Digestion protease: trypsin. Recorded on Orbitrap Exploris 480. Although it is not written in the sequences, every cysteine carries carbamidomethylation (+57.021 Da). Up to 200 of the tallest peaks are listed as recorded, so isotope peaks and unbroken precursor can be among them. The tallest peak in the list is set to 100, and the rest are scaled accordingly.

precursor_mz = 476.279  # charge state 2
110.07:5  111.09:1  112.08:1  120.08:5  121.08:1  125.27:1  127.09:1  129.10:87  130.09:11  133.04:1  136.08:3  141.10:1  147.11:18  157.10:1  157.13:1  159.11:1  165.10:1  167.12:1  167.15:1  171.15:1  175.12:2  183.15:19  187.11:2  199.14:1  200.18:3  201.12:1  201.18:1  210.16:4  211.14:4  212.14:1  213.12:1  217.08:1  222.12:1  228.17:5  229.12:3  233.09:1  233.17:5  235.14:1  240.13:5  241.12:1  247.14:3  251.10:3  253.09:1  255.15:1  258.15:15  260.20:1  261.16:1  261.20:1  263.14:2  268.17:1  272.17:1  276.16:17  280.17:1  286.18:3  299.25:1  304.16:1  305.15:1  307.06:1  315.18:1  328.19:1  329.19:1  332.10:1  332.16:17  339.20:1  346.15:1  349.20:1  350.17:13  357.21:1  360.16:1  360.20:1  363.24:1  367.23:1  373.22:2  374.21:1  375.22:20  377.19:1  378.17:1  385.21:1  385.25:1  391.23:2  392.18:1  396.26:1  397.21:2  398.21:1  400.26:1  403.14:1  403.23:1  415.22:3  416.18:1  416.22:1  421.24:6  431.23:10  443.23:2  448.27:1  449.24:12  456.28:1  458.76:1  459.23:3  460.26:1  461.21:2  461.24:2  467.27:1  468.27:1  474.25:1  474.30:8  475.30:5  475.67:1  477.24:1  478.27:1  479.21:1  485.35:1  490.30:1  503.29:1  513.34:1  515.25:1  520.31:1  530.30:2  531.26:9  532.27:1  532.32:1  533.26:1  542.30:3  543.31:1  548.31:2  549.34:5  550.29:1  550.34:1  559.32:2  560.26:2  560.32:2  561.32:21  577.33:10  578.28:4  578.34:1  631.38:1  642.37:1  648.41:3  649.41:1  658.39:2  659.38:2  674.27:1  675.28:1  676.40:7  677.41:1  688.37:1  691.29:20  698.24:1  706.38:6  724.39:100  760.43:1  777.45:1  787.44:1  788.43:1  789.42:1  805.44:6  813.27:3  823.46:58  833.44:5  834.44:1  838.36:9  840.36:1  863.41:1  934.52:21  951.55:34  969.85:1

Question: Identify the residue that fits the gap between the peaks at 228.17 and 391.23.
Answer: Delta = 163.06; match: tyrosine (Y) (residue mass 163.06).

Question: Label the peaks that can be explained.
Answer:
147.11,y1
276.16,y2
375.22,y3
561.32,y5
724.39,y6
823.46,y7
228.17,b2
391.23,b3
478.27,b4
577.33,b5
676.40,b6
805.44,b7
129.10,y1-H2O
130.09,y1-NH3
258.15,y2-H2O
357.21,y3-H2O
456.28,y4-H2O
543.31,y5-H2O
706.38,y6-H2O
210.16,b2-H2O
211.14,b2-NH3
373.22,b3-H2O
374.21,b3-NH3
460.26,b4-H2O
461.24,b4-NH3
559.32,b5-H2O
280.17,b5-H2O^2
658.39,b6-H2O
659.38,b6-NH3
787.44,b7-H2O
200.18,a2
363.24,a3
549.34,a5
648.41,a6
777.45,a7
467.27,precursor-H2O^2
951.55,precursor
159.11,int. SV-CO
171.15,int. VV-CO
187.11,int. SV
199.14,int. VV
201.12,int. VE-CO
229.12,int. VE
233.09,int. YS-H2O
235.14,int. VY-CO
251.10,int. YS
263.14,int. VY
268.17,int. SVV-H2O
286.18,int. SVV
328.19,int. VVE
332.16,int. VYS-H2O
350.17,int. VYS
415.22,int. SVVE
449.24,int. VYSV
136.08,Imm-Y
201.18,a2 M+1
329.19,int. VVE M+1
416.22,int. SVVE M+1
550.34,a5 M+1
578.34,b5 M+1
649.41,a6 M+1
677.41,b6 M+1

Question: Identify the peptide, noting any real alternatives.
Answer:
  KVYSVVEK - 0.99

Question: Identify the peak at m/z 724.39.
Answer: m/z 724.39 is labelled y6, which refers to the last 6 residues (YSVVEK), charge 1+.

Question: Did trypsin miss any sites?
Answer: Total missed: 1 (after K1).